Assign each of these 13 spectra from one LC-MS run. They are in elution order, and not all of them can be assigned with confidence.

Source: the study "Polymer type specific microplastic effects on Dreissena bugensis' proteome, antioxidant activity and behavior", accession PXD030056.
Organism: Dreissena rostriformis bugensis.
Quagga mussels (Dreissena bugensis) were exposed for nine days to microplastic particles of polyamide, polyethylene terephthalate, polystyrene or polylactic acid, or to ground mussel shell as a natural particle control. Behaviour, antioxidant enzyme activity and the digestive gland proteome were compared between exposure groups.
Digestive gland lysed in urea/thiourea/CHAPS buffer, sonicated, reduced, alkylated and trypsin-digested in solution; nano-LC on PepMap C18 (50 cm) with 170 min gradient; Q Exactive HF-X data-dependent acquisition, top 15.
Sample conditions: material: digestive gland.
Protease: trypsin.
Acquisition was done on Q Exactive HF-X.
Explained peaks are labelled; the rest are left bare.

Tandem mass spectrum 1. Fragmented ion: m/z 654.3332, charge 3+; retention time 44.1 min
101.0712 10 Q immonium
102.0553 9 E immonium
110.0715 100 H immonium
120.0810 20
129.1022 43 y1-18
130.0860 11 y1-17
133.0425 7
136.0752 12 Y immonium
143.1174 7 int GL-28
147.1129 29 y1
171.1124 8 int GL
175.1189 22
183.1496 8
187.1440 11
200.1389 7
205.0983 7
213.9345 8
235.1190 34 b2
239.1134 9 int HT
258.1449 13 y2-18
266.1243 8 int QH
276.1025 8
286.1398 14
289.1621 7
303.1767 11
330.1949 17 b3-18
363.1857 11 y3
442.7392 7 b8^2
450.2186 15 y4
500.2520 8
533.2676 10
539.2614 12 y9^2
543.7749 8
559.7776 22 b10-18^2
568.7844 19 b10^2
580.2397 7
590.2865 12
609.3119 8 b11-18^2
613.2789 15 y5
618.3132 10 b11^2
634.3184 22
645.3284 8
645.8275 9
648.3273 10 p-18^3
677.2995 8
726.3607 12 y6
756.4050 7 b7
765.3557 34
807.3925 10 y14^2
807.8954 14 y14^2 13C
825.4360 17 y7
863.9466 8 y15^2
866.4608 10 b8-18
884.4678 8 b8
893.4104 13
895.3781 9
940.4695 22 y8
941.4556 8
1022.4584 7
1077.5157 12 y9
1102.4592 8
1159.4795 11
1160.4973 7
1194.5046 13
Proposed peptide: HPIHTGLQHS(+27.99)VIYSSEK
Assignment confidence: 90%
Next best: nothing close
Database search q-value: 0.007; Residues whose order the peaks leave open: H1-P2, H4-L7, S15-E16

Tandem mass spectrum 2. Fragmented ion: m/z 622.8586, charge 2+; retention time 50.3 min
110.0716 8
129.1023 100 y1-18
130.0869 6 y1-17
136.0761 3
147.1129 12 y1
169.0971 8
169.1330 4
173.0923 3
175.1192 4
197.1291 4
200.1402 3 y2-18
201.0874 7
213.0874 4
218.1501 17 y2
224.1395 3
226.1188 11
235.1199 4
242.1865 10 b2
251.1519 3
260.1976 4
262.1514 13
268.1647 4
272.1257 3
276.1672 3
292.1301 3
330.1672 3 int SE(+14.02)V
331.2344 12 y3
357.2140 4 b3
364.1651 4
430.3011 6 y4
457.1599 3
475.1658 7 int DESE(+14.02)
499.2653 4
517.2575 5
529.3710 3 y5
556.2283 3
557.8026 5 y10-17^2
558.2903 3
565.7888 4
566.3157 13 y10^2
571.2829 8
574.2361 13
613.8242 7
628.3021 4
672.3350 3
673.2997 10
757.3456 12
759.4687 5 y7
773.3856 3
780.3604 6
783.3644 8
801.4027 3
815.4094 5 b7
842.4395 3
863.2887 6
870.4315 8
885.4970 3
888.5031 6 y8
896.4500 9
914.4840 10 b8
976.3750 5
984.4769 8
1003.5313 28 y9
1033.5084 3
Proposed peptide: LKDESE(+14.02)VVIAK
Assignment confidence: 80%
Next best: LKDE(+14.02)SEVVIAK (confidence 5%)
Positional isomers that this scan does not fully resolve.

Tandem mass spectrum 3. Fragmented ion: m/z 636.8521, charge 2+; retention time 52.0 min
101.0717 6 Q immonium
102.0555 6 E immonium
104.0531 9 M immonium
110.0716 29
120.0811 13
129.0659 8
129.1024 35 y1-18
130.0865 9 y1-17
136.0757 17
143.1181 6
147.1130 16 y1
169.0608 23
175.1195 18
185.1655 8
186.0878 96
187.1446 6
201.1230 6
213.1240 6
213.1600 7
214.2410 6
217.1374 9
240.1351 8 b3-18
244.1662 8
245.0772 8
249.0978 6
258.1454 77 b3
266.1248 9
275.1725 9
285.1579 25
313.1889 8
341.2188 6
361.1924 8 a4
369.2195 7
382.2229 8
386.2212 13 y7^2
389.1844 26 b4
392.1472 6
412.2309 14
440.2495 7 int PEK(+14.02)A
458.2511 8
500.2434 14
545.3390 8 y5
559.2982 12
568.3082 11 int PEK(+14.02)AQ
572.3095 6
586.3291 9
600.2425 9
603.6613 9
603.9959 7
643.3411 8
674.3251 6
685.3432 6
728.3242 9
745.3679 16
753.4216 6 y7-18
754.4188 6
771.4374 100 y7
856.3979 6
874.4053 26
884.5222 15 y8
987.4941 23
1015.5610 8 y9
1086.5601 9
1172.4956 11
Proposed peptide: SGLMIPEK(+14.02)AQGK
Assignment confidence: 30%
Next best: SGLMIPE(+14.02)KAQGK (confidence 5%)
Positional isomers that this scan does not fully resolve.

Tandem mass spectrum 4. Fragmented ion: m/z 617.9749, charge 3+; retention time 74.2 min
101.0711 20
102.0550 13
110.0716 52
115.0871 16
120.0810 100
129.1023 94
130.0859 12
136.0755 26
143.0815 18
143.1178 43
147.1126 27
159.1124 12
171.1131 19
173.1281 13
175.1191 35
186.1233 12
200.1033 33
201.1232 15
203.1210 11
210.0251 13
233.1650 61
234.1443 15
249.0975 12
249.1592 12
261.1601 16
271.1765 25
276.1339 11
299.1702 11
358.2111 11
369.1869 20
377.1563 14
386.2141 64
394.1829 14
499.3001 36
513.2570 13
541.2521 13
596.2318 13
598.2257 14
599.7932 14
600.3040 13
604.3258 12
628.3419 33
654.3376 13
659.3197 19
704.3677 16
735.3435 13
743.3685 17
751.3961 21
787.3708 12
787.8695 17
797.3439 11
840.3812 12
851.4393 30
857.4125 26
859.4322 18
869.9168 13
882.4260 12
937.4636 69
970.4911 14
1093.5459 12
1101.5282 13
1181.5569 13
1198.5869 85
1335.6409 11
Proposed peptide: no reliable match

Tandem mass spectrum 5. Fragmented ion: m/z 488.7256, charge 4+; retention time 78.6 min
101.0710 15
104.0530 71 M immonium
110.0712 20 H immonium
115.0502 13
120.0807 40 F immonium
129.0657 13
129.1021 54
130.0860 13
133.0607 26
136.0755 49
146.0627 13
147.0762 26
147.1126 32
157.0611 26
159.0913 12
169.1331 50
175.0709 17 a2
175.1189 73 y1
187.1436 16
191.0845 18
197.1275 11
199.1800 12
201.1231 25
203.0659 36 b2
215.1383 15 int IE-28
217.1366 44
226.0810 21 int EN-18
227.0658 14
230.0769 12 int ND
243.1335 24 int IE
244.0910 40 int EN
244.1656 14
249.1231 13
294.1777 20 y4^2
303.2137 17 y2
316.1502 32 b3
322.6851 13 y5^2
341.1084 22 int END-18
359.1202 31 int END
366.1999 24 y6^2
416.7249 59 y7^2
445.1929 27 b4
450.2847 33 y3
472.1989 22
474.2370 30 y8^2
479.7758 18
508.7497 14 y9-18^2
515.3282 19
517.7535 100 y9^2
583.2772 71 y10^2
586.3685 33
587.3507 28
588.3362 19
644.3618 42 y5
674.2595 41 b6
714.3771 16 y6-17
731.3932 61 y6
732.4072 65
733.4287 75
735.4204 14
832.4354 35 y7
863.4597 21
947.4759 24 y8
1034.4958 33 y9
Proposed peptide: SDIENDIMSDTSGHFKR
Assignment confidence: 75%
Next best: nothing close

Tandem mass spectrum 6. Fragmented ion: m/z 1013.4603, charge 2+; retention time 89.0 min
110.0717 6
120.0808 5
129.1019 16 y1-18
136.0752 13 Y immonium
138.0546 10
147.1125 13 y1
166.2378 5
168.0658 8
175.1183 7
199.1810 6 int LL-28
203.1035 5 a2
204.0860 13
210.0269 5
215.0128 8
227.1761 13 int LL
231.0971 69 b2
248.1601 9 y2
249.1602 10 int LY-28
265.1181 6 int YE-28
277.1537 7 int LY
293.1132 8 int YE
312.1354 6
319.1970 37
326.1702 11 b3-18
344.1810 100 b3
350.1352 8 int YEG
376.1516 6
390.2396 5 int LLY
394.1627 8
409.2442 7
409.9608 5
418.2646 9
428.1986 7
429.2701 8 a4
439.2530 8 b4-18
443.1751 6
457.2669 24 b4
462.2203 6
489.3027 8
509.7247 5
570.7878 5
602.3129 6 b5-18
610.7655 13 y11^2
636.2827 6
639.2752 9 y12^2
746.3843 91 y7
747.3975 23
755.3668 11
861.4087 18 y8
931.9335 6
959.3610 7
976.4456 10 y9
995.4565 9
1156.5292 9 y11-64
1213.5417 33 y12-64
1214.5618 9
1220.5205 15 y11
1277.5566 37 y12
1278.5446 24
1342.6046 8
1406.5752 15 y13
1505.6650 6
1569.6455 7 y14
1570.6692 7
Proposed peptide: TELLYEGPM(+15.99)DDPC(+71.04)AVGTK
Assignment confidence: 60%
Next best: TELLYEGP(+15.99)MDDPC(+71.04)AVGTK (confidence 10%)
Positional isomers that this scan does not fully resolve.

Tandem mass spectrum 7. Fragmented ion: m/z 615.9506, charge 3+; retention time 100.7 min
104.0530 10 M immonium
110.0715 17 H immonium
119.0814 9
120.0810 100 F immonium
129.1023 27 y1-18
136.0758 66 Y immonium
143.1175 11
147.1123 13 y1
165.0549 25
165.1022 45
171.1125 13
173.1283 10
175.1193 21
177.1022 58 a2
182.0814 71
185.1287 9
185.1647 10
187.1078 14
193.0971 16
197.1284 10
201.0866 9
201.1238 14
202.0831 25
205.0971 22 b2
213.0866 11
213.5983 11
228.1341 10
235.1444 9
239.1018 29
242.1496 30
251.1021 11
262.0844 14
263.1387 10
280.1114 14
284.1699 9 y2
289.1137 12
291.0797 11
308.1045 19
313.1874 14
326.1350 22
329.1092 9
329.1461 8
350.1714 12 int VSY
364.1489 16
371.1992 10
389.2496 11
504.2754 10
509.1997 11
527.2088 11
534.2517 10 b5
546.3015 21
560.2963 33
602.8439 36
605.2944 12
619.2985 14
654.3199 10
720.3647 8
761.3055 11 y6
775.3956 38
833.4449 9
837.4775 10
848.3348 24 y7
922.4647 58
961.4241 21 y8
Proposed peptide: GFETVSYVISGEMC(+57.02)HK via the M+2 peak
Assignment confidence: 85%
Next best: nothing close
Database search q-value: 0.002; Residues whose order the peaks leave open: G1-F2, E3-V5, S6-V8, G11-C14

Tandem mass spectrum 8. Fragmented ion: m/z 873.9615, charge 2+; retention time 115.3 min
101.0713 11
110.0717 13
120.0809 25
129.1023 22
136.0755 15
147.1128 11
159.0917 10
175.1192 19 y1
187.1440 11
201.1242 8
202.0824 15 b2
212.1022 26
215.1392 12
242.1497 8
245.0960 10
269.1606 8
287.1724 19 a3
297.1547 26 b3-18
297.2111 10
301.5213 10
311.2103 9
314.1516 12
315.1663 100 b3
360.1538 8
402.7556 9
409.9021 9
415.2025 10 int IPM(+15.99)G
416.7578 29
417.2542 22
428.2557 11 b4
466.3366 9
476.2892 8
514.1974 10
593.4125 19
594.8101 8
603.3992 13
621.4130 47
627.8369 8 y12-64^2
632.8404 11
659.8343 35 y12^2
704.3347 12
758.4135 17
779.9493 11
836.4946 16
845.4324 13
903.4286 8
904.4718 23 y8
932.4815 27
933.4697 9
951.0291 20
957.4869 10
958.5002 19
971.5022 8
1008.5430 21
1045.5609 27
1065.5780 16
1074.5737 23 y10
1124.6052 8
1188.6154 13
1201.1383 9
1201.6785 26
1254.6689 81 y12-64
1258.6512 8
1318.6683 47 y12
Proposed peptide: NSLIPM(+15.99)GITSEIVAER via the M+1 peak
Assignment confidence: 75%
Next best: nothing close

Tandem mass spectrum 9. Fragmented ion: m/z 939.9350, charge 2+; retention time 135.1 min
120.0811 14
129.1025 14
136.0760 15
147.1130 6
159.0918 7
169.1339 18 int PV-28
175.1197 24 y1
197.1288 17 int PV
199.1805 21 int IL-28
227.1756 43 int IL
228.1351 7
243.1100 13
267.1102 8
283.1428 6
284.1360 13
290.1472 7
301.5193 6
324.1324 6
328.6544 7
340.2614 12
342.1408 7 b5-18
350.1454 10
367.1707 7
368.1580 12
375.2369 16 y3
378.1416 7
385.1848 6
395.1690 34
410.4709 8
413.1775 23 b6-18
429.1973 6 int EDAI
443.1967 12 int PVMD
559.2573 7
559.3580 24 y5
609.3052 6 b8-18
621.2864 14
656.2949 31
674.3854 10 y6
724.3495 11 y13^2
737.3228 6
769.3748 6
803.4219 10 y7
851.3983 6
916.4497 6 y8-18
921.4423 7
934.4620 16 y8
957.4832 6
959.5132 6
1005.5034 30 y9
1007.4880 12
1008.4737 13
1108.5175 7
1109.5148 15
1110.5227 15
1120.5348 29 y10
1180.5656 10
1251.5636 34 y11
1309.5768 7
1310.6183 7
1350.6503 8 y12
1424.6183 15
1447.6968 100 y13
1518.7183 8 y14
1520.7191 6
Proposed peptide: GGGSTAPVMDAMEDAILSR via the M+1 peak
Assignment confidence: 90%
Next best: nothing close
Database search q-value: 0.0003; Residues whose order the peaks leave open: G1-T5, A15-I16, L17-S18

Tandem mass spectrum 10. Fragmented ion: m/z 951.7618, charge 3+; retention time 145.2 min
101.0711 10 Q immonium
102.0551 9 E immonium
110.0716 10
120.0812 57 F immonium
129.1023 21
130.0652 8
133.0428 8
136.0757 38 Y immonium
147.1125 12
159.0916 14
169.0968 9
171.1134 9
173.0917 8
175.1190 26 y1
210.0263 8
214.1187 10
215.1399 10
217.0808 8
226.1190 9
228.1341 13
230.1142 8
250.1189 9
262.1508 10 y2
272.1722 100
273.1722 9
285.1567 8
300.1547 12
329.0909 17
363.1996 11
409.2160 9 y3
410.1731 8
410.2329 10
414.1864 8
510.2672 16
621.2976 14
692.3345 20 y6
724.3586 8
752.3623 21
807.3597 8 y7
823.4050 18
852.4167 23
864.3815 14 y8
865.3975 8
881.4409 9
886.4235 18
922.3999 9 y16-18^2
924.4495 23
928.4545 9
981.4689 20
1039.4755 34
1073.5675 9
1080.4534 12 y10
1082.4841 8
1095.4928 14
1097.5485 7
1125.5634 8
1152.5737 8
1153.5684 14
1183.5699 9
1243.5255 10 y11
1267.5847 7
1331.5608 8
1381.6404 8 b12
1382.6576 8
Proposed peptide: LLLTYAGEEFEDVQYESGDGPEFSR via the M+2 peak
Assignment confidence: 50%
Next best: LLLTYAGEEFEDVQ(+0.98)YESGDGPEFSR via the M+1 peak (confidence 40%)
Deamidation and a 13C precursor both add about 1 Da.

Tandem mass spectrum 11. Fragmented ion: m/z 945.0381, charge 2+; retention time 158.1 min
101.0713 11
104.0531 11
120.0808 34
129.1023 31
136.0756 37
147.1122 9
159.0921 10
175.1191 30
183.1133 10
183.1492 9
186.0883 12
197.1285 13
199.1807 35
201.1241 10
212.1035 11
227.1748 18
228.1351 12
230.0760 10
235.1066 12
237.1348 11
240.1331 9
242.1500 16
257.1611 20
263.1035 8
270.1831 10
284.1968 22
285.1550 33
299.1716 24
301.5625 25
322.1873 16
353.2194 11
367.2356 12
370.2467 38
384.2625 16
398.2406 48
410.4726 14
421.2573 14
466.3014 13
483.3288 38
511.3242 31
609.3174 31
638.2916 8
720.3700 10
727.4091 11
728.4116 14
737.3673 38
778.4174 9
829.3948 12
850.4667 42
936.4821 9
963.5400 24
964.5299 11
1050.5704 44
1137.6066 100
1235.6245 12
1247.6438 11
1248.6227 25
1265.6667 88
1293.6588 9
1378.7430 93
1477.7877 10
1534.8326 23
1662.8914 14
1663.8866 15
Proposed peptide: none found

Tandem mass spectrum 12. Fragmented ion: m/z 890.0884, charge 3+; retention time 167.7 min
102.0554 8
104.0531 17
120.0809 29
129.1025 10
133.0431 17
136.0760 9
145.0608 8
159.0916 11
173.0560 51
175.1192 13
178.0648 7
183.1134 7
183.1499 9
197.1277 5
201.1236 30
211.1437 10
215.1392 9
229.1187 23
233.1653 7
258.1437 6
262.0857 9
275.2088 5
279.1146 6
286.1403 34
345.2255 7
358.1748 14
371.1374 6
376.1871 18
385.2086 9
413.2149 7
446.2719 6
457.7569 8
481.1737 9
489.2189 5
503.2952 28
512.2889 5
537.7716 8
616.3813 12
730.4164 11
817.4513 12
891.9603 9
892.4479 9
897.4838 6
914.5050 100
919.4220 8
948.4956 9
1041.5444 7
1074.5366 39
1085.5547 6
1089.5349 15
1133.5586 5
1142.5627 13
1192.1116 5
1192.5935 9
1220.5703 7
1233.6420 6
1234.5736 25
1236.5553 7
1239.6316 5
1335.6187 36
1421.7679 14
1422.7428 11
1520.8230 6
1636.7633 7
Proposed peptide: none found

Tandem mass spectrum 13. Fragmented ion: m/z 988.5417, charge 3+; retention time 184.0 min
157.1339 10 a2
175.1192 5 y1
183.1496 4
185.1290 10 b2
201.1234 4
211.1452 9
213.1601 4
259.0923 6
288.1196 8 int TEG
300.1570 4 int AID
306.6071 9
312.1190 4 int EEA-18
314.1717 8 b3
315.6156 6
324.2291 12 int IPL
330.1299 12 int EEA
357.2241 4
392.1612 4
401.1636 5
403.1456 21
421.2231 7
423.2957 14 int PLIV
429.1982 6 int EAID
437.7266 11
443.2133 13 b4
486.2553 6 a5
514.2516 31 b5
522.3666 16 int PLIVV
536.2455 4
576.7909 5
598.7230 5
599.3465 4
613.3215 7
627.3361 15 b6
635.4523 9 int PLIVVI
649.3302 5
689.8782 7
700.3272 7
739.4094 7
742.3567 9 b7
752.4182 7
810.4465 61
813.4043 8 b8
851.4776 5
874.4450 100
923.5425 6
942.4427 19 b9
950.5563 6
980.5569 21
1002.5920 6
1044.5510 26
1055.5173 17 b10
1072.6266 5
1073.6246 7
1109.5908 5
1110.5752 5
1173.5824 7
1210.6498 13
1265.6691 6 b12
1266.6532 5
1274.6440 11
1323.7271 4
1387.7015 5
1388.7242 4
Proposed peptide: AIEEAIDAEIPLIVVITEGIPQQDMVR via the M+1 peak
Assignment confidence: 70%
Next best: AIEEAIDAEIPLIVVITEGIPQ(+0.98)QDMVR (confidence 10%); AIEEAIDAEIPLIVVITEGIPQQ(+0.98)DMVR (confidence 5%)
Deamidation and a 13C precursor both add about 1 Da.